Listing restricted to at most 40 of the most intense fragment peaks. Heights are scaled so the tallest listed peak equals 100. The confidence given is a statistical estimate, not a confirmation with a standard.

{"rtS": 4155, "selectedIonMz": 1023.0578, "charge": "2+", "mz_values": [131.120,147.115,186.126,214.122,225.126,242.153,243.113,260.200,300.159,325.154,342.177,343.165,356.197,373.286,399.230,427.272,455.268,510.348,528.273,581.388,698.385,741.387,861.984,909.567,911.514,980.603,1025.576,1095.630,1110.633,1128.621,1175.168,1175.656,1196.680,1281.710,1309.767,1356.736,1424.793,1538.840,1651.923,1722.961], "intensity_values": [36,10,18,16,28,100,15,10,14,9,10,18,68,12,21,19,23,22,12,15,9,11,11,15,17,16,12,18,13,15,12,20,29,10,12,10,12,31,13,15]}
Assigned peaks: 1128.621 y10 | 1356.736 y12
Best candidate: ASFAQALDISAYSFTAIIR - low, 60%

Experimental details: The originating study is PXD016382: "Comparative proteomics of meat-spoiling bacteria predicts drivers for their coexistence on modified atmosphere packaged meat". Sample details: material: bacterial cells; medium: meat simulation medium; time: exponential growth phase. The peptides come from proteins digested with trypsin. Data were collected with HCD fragmentation on Q Exactive HF-X.